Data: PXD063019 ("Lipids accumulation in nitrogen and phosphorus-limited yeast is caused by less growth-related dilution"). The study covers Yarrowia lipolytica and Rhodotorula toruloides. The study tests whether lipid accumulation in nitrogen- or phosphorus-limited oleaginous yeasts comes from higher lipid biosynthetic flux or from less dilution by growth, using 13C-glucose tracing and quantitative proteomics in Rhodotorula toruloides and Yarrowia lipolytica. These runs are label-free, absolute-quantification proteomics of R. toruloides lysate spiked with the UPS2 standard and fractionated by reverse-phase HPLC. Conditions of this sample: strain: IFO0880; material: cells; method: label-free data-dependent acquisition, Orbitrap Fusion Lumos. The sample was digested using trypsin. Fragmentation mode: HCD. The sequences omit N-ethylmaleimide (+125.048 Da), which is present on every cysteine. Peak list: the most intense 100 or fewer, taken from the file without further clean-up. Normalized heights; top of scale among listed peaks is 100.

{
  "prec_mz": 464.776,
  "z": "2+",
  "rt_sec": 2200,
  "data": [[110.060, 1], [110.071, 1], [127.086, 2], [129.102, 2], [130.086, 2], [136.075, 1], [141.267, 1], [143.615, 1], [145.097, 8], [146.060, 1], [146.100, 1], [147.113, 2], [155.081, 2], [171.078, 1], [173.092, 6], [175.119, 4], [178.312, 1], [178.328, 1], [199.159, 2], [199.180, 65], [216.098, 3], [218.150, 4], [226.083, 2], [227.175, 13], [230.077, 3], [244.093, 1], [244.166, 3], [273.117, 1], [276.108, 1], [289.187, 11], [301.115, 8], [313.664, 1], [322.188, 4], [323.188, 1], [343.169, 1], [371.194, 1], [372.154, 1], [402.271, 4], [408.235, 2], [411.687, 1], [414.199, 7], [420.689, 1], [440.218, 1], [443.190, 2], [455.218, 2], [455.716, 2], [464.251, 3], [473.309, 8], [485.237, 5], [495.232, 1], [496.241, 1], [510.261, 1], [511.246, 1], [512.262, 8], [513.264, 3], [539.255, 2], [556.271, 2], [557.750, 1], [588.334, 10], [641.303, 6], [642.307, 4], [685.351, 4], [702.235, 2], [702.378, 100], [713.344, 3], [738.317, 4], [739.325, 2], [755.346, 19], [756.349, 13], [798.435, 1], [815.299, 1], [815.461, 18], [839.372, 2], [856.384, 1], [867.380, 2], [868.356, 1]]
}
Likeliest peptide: LINDAIAAK
Confidence: almost certain, 99%
Mods: none
Calculated mass: 927.5389 Da
Share of listed intensity explained: 64%
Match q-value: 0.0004
Observed mass: 927.537 Da
Residues the ladder does not order: none
Explained peaks: 129.102 (y1-18), 130.086 (y1-17), 147.113 (y1), 199.180 (a2), 218.150 (y2), 227.175 (b2), 230.077 (internal ND), 289.187 (y3), 301.115 (internal NDA), 371.194 (internal DAIA), 402.271 (y4), 408.235 (y8^2), 414.199 (internal INDA), 473.309 (y5), 588.334 (y6), 685.351 (y7-17), 702.378 (y7), 798.435 (y8-17), 815.461 (y8)